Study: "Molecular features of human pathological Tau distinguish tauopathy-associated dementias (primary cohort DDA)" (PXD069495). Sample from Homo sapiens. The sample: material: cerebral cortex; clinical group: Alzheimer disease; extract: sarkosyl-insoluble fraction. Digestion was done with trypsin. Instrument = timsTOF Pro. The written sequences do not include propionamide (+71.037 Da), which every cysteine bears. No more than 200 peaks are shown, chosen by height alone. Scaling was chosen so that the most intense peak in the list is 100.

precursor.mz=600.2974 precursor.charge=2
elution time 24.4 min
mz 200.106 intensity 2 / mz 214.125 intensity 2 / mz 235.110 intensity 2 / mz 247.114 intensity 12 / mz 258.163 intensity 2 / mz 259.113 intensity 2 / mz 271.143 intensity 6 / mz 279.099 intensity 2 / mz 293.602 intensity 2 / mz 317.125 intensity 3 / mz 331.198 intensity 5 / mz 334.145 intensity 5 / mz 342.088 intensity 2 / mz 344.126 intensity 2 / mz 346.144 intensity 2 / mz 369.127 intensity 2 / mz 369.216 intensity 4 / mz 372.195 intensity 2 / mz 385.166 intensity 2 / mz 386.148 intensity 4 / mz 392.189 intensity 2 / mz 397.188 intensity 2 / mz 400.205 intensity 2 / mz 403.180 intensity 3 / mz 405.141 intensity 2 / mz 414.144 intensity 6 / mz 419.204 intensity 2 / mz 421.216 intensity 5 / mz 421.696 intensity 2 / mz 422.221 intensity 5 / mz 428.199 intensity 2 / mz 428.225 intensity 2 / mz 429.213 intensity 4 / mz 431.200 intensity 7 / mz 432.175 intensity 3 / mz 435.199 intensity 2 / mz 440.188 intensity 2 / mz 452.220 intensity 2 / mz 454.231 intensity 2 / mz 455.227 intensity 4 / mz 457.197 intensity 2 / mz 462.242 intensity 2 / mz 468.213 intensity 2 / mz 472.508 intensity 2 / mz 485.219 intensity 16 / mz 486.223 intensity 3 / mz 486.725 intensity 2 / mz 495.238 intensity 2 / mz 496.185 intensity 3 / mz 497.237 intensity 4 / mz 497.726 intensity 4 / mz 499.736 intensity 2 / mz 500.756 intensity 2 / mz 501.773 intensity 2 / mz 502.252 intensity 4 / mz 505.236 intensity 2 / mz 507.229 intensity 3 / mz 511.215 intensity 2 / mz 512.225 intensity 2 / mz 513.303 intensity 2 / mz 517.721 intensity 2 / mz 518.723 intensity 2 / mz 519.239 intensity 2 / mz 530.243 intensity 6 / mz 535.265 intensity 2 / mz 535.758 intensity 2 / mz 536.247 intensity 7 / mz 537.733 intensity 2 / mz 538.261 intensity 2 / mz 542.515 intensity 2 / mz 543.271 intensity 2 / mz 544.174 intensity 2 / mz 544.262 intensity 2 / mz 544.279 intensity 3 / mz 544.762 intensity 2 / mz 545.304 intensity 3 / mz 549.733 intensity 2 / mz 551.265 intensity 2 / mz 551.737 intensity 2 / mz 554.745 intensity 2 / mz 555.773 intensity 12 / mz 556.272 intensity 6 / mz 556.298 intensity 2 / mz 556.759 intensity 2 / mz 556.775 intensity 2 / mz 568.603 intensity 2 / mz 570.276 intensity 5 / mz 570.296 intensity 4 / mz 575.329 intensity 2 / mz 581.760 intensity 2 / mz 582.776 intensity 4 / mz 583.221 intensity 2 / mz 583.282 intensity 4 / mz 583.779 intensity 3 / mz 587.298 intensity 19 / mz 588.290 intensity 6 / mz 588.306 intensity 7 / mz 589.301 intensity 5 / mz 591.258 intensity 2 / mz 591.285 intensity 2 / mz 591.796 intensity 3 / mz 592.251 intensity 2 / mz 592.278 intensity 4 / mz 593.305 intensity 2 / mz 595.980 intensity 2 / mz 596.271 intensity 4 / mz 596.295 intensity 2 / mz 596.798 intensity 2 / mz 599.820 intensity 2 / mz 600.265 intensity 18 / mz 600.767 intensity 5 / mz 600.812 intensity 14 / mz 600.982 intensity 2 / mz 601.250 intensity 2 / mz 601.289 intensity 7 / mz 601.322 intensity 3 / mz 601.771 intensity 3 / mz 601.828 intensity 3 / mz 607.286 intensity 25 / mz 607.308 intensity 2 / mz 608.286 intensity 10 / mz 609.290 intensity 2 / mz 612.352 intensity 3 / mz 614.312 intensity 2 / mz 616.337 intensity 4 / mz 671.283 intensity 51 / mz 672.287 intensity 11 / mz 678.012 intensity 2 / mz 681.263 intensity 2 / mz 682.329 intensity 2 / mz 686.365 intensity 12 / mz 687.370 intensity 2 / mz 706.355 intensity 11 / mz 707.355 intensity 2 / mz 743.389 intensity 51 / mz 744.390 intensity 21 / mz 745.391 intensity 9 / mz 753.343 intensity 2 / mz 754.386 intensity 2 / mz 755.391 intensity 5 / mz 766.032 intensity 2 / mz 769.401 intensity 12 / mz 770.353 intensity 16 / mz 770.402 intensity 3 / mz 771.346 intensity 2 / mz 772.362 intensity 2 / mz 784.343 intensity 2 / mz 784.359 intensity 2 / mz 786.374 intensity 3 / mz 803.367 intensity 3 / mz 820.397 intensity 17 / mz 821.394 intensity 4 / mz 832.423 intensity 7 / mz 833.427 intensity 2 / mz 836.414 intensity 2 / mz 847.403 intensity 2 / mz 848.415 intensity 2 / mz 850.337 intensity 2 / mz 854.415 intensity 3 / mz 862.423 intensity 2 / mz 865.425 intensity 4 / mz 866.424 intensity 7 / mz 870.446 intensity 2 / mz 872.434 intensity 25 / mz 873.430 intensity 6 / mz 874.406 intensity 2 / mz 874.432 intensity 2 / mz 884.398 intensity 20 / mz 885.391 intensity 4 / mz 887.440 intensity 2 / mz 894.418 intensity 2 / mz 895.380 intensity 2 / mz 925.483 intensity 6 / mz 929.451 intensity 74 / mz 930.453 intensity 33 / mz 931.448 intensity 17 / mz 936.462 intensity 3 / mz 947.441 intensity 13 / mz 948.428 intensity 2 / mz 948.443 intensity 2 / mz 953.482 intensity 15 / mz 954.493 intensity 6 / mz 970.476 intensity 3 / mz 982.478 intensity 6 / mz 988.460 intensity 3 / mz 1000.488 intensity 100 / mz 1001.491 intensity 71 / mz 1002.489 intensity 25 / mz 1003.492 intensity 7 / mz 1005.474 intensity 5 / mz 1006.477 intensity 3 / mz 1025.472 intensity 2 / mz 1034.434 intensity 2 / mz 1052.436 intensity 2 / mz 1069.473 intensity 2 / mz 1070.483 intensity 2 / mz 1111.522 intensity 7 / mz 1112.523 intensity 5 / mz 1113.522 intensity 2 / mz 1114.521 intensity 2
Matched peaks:
m/z 200.106: b2
m/z 247.114: y2
m/z 271.143: b3
m/z 334.145: y3
m/z 372.195: y7²⁺
m/z 428.199: y8-NH3²⁺
m/z 429.213: a5
m/z 431.200: y4
m/z 457.197: b5
m/z 500.756: y10²⁺
m/z 555.773: y11-H2O²⁺
m/z 556.272: y11-H2O²⁺ M+1
m/z 556.775: y11-H2O²⁺ M+2
m/z 570.276: y5-NH3
m/z 587.298: y5
m/z 588.306: y5 M+1
m/z 591.285: p-H2O²⁺
m/z 596.271: b7-NH3
m/z 686.365: y6
m/z 687.370: y6 M+1
m/z 743.389: y7
m/z 744.390: y7 M+1
m/z 745.391: y7 M+2
m/z 769.401: b8
m/z 770.402: b8 M+1
m/z 854.415: y8-H2O
m/z 872.434: y8
m/z 873.430: y8 M+1
m/z 874.432: y8 M+2
m/z 925.483: a10
m/z 929.451: y9
m/z 930.453: y9 M+1
m/z 931.448: y9 M+2
m/z 936.462: b10-NH3
m/z 953.482: b10
m/z 954.493: b10 M+1
m/z 982.478: y10-H2O
m/z 1000.488: y10
m/z 1001.491: y10 M+1
m/z 1002.489: y10 M+2
m/z 1003.492: y10 M+3
m/z 1111.522: y11-NH3
m/z 1112.523: y11-NH3 M+1
m/z 1113.522: y11-NH3 M+2
m/z 1114.521: y11-NH3 M+3
Rank 1: AQAGEGVRPSPM
Estimated confidence: 99%
Other contenders: nothing close
PTMs: none
Elemental formula: C49H82N16O17S
Calculated mass: 1198.5765 Da
Matched intensity: 51%
Cleavages seen: 9 of 11
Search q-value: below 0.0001
Protein match: Pyridoxal kinase (PDXK, O00764)
Residues: 276-287
Organism: Homo sapiens
Stretches of unproven order: A1-Q2, P11-M12